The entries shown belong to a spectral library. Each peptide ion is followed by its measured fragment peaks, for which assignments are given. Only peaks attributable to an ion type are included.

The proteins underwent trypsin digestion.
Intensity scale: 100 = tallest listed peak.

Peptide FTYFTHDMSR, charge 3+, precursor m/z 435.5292
110.071/12 = immonium H;120.081/100 = immonium F;136.076/20 = immonium Y;
158.093/2 = y1-NH3;175.119/6 = y1;221.128/12 = a2;
231.112/1 = b2-H2O;237.123/15 = TY-CO internal;239.113/3 = TH internal;
247.108/2 = TY-H2O internal;249.122/3 = b2;253.093/1 = HD internal;
262.150/1 = y2;265.117/4 = TY internal;283.143/7 = YF-CO internal;
311.139/2 = YF internal;323.141/2 = y5^2+;393.191/8 = y3;
508.219/10 = y4;645.276/8 = y5;746.325/10 = y6;
893.389/6 = y7
ID confidence: very high, 99%

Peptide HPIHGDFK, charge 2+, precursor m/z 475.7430
84.080/1 = immonium K-NH3;86.098/3 = immonium L/I;110.072/12 = immonium H;
120.082/1 = immonium F;129.101/4 = y1-H2O;130.084/1 = y1-NH3;
130.102/1 = y1-H2O iso1;235.117/9 = b2;294.181/32 = y2;
330.190/9 = b3-H2O;348.202/5 = b3;466.231/4 = y4;
467.256/4 = b4-H2O;485.255/2 = b4;520.253/6 = PIHGD internal;
542.274/1 = b5;603.285/11 = y5;639.303/22 = b6-H2O;
657.313/16 = b6;667.323/3 = PIHGDF internal;716.383/7 = y6;
776.380/3 = a7;786.377/3 = b7-H2O;795.402/1 = y7-H2O;
804.390/2 = b7;813.423/11 = y7;950.485/100 = parent
ID confidence: very high, 99%

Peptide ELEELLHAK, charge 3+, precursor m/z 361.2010
84.044/35 = immonium E-H2O;84.081/10 = immonium K-NH3;86.096/100 = immonium L/I;
102.055/24 = a1;110.071/19 = immonium H;129.103/6 = y1-H2O;
130.086/4 = y1-NH3;147.113/6 = y1;200.140/1 = y2-H2O;
209.103/13 = HA internal;215.139/13 = a2;218.150/10 = y2;
223.155/1 = LH-CO internal;225.123/6 = b2-H2O;231.097/4 = EE-CO internal;
241.082/3 = EE-H2O internal;243.134/3 = b2;251.151/6 = LH internal;
259.092/3 = EE internal;322.186/3 = LHA internal;337.196/2 = y3-H2O;
354.165/2 = b3-H2O;355.208/17 = y3;364.235/3 = LLH internal;
468.293/12 = y4;581.377/5 = y5
ID confidence: very high, 99%